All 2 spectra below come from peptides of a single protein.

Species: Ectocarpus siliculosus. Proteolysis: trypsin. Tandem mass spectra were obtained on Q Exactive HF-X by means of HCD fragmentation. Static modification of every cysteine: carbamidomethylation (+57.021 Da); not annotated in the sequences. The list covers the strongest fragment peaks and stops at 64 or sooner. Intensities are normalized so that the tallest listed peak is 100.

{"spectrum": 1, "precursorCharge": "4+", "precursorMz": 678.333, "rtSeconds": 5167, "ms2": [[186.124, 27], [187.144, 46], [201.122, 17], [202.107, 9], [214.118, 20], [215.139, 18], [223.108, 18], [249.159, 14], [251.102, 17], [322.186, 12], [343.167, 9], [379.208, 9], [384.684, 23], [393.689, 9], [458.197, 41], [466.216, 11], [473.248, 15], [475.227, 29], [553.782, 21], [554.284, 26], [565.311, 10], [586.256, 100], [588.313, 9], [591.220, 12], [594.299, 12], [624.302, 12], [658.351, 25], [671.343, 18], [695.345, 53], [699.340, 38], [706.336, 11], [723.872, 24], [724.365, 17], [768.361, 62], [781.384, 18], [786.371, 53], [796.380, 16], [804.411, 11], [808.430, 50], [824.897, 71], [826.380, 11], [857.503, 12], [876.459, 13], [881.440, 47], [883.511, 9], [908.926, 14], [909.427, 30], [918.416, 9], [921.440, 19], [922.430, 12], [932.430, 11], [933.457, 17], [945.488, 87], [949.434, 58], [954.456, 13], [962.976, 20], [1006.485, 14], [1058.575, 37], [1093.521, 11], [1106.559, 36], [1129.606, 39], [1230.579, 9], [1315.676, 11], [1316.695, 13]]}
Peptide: RADDQLSYLSDMWALHITNTGFR 99%
Assigned peaks: 322.19: y2; 379.21: y3; 594.30: y5; 695.35: y6; 808.43: y7; 945.49: y8; 473.25: y8^2+; 1058.58: y9; 1129.61: y10; 565.31: y10^2+; 1315.68: y11; 658.35: y11^2+; 723.87: y12^2+; 781.38: y13^2+; 824.90: y14^2+; 881.44: y15^2+; 962.98: y16^2+; 1006.49: y17^2+; 343.17: b3; 458.20: b4; 586.26: b5; 699.34: b6; 786.37: b7; 393.69: b7^2+; 949.43: b8; 475.23: b8^2+; 706.34: b18^3+; 954.46: y16-NH3^2+; 768.36: b7-H2O; 384.68: b7-H2O^2+; 466.22: b8-H2O^2+; 671.34: a6; 921.44: a8; 187.14: internal IT-CO; 201.12: internal LS; 215.14: internal IT; 223.11: internal SY-CO; 251.10: internal SY

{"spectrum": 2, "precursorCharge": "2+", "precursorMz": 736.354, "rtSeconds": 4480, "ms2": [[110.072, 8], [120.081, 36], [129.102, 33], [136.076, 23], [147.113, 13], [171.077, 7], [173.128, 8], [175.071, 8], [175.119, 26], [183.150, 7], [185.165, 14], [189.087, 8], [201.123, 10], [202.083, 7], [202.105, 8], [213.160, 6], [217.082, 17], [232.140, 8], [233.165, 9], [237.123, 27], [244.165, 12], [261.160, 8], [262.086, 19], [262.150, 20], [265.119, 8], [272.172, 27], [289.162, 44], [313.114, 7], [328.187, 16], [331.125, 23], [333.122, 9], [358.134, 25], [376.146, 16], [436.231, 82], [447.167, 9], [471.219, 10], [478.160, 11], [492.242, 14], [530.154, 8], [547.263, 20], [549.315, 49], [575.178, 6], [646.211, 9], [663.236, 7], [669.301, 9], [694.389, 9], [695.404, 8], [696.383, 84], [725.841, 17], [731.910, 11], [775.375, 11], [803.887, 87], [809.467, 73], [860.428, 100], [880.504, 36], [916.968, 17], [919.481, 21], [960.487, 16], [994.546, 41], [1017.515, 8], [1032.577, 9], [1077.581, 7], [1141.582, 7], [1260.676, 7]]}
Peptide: TDNM[Oxidation]NALFIFGGR 99%
Assigned peaks: 175.12: y1; 232.14: y2; 289.16: y3; 436.23: y4; 549.32: y5; 696.38: y6; 809.47: y7; 880.50: y8; 994.55: y9; 1141.58: y10; 217.08: b2; 331.13: b3; 478.16: b4; 663.24: b6; 1077.58: y10-CH4SO; 313.11: b3-H2O; 575.18: b5-NH3; 646.21: b6-NH3; 189.09: a2; 233.17: internal LF-CO; 261.16: internal LF; 262.09: internal NM[Oxidation]; 333.12: internal M[Oxidation]NA; 447.17: internal NM[Oxidation]NA; 120.08: immonium F

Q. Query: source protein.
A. Uncharacterized protein (Esi_0046_0088, D7G1X6).

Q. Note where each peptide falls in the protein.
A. RADDQLSYLSDMWALHITNTGFR (51-73), TDNMNALFIFGGR (310-322).

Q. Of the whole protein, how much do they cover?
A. Residues covered: 36; residues in the protein: 415; coverage: 9%.